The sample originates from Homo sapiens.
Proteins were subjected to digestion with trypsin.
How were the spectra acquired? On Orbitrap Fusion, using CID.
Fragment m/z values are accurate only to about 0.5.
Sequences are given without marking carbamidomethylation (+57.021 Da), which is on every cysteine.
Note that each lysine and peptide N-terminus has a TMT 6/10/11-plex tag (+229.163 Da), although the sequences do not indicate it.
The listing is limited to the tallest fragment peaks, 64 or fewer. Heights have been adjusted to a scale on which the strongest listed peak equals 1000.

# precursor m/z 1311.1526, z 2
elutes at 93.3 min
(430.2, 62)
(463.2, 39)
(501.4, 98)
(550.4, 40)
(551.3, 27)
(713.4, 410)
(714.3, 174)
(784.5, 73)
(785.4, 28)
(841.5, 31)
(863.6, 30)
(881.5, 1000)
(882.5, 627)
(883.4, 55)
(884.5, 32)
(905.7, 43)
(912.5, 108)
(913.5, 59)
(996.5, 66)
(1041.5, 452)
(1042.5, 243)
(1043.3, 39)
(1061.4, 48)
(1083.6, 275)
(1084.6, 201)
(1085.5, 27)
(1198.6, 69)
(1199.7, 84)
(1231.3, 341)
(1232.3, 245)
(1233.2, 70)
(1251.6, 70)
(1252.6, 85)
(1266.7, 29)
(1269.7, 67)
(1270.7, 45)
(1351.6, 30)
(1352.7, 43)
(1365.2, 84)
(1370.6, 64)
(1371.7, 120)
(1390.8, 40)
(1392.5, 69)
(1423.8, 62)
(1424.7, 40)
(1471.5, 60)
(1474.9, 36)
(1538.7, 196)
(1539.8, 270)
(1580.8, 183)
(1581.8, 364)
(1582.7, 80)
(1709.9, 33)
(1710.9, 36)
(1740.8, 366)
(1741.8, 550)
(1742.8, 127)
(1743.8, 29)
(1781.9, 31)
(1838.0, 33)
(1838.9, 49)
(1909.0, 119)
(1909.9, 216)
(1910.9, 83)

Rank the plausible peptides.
{"EAAPDAGAEPITADSDPAYSSK": "99%"}

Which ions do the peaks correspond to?
463.2 y2; 550.4 y3; 881.5 y6; 996.5 y7; 1083.6 y8; 1198.6 y9; 1269.7 y10; 1370.6 y11; 1580.8 y13; 1709.9 y14; 430.2 b2; 501.4 b3; 841.5 b7; 912.5 b8; 1041.5 b9; 1423.8 b13; 1538.7 b14; 1740.8 b16; 863.6 y6-H2O; 1252.6 y10-NH3; 713.4 b5 or y4; 1909.0 y17 or b18; 882.5 y6 isotope; 913.5 b8 isotope; 1042.5 b9 isotope; 1084.6 y8 isotope; 1270.7 y10 isotope; 1424.7 b13 isotope; 1710.9 y14 isotope

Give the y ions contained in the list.
y2, y3, y6, y7, y8, y9, y10, y11, y13 and y14.

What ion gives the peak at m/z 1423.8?
mz=1423.8; ion=b13; description=the first 13 residues (EAAPDAGAEPITA), charge 1+

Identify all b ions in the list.
b2, b3, b7, b8, b9, b13, b14 and b16.